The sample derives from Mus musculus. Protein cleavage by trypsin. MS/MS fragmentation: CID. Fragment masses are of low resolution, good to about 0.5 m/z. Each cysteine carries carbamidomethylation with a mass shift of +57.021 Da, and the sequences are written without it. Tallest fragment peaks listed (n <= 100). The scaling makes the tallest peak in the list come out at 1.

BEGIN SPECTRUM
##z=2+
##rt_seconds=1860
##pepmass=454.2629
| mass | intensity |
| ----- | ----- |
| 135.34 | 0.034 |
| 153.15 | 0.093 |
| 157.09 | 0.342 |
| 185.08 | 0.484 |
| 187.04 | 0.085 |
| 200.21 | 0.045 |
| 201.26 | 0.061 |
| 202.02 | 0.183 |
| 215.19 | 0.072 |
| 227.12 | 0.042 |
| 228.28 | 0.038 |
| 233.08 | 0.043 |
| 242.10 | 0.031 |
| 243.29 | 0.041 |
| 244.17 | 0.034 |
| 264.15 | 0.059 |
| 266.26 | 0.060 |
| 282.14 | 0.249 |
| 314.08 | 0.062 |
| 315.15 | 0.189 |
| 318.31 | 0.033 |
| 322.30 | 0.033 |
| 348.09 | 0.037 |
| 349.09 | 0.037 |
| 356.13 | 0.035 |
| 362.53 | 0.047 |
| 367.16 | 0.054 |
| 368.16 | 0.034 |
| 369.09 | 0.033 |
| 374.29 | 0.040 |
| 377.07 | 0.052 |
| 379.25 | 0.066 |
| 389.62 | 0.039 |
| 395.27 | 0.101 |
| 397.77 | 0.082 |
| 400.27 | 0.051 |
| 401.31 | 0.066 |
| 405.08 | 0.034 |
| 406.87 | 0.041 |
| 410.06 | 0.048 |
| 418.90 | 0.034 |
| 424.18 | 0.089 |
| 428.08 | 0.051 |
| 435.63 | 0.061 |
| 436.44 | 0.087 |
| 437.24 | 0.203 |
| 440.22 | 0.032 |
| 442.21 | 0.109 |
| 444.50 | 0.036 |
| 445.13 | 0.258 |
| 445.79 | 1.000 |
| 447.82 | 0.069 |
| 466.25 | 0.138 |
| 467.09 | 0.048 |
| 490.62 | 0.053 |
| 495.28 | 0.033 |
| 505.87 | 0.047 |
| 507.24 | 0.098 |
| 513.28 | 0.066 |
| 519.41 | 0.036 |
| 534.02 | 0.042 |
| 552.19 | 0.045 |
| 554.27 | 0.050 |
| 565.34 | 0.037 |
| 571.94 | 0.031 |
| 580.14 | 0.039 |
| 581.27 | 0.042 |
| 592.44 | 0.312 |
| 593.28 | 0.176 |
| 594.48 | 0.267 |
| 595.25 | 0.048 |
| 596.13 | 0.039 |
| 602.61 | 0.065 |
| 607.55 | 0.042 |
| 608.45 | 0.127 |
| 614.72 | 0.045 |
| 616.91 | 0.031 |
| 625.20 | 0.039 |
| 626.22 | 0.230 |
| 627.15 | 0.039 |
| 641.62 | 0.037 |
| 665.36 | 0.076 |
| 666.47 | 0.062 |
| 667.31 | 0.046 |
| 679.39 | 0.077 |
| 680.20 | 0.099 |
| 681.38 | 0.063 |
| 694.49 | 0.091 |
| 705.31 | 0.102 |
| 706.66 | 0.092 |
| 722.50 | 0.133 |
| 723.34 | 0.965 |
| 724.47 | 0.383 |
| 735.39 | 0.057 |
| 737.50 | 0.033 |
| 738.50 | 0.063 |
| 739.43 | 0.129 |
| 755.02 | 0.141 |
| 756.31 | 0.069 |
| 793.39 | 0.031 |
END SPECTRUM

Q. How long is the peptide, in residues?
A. The peptide is 8 residues long.

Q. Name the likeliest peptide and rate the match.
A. ALEQALEK(+6.02) (99%)

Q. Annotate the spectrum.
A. y1 153.15; y2 282.14; y3 395.27; y4 466.25; y6 723.34; b2 185.08; b3 314.08; b4 442.21; b5 513.28; b6 626.22; y2-H2O 264.15; y6-H2O 705.31; b4-H2O 424.18; b5-H2O 495.28; a2 157.09; prec-H2O^2+ 445.13; y4 isotope 467.09; b6 isotope 627.15; y6 isotope 724.47